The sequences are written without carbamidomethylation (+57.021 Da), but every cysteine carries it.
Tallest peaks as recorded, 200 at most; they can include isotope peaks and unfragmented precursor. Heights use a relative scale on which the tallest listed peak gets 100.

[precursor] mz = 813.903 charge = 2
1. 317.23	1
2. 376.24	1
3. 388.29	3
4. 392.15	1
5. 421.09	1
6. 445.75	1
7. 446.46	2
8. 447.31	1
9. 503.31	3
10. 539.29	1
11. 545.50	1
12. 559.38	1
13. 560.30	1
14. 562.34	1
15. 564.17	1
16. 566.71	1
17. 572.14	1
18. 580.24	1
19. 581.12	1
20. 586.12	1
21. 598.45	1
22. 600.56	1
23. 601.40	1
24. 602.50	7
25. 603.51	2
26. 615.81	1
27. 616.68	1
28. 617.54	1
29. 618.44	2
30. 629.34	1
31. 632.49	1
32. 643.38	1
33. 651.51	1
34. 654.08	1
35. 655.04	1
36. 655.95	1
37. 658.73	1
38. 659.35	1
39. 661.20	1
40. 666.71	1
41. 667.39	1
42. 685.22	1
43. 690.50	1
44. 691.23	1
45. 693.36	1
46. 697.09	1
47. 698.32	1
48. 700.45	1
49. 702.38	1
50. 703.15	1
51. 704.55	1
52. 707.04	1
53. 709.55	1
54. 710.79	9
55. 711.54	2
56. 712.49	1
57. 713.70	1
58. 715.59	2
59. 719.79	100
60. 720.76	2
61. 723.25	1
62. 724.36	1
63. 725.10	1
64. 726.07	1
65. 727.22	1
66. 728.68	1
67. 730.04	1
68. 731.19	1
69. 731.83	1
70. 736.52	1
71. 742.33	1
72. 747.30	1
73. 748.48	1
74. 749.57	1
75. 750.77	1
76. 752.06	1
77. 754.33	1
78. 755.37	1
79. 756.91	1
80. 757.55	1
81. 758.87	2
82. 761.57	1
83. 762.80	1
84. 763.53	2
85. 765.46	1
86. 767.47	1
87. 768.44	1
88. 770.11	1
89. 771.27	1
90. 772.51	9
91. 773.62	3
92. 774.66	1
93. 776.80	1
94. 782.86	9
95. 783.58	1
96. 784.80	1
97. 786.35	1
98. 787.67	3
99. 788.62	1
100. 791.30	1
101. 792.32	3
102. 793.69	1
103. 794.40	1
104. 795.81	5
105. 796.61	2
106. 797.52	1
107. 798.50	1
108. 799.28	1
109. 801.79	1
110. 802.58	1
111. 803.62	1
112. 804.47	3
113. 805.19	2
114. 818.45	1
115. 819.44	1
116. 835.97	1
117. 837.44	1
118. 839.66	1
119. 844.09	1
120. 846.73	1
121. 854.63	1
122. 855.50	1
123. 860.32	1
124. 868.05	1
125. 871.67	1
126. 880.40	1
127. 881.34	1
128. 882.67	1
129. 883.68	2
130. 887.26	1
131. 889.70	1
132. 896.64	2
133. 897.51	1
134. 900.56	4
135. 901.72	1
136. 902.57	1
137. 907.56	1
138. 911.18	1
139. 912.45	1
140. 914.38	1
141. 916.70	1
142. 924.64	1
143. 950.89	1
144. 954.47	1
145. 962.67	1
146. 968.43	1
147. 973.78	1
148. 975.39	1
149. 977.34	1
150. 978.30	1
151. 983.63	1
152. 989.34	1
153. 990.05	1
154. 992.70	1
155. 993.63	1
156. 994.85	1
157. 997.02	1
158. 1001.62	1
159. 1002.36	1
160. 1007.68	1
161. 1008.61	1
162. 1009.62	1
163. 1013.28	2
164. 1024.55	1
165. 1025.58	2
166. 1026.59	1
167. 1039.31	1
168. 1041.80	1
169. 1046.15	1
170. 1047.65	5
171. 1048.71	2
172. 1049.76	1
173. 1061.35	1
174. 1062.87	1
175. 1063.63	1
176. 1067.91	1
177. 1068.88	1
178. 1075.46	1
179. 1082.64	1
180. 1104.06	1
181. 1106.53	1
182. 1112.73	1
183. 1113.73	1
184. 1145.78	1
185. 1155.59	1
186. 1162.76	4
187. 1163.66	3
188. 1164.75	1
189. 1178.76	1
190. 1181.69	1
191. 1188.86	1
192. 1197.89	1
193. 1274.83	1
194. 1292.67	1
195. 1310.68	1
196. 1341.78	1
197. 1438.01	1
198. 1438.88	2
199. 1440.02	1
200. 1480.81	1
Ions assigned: 446.46 is y4; 602.50 is y6 +GV; 715.59 is y7 +L; 772.51 is y8 +G; 900.56 is y9 +Q; 1047.65 is y10 +F; 1162.76 is y11 +D; 1438.88 is y13 +P(ox)Y; 719.79 is y13^2+; 1025.58 is b9; 710.79 is y13-18^2+; 805.19 is precursor-18^2+; 603.51 is y6 isotope; 773.62 is y8 isotope; 901.72 is y9 isotope; 1026.59 is b9 isotope; 1048.71 is y10 isotope; 1440.02 is y13 isotope
Best match: TSP(ox)YDFQGLGVEGLK
How sure: moderate, 70%

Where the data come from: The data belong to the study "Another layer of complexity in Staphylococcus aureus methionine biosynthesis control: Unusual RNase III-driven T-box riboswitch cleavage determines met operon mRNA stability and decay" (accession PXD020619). Sample species: Staphylococcus aureus subsp. aureus str. Newman. The sample: strain: Newman; material: cells; medium: chemically defined medium without methionine; treatment: methionine addition after methionine deprivation; dose: 10 mM methionine; time: 60 min after methionine addition; method: Orbitrap Elite, label-free. The protease here was trypsin. Fragmentation: CID. Low-resolution MS/MS; allow 0.5 m/z on fragment masses.